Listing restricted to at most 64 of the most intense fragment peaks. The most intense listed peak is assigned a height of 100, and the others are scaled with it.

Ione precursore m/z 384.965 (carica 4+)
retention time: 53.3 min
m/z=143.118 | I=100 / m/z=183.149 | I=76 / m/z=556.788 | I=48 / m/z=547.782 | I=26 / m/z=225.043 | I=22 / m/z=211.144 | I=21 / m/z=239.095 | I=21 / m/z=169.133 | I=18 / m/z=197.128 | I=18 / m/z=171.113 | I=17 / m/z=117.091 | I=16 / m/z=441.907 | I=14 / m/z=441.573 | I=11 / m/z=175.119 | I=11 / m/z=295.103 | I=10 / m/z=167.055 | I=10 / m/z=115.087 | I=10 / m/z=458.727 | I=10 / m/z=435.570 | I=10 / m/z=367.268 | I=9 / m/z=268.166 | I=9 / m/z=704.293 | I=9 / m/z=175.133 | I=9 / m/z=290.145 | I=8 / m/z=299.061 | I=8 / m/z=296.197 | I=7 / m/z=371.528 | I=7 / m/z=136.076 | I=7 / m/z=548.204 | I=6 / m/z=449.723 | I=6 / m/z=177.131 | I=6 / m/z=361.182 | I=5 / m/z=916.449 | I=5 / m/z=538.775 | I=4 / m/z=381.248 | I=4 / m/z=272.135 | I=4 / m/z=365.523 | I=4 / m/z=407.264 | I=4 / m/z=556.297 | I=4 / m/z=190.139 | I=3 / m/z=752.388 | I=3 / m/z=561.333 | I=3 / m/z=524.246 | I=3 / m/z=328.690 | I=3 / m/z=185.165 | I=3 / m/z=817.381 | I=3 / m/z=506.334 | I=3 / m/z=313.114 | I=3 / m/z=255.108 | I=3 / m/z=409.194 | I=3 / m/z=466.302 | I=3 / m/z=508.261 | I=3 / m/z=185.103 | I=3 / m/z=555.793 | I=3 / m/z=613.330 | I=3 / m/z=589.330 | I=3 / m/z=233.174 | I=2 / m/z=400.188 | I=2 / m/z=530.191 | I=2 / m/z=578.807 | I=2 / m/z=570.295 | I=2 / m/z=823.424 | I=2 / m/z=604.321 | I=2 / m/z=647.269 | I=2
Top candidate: unidentified

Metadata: The sample: method: data-dependent acquisition. Proteins were proteolysed with trypsin. The technique used to fragment the peptides was HCD.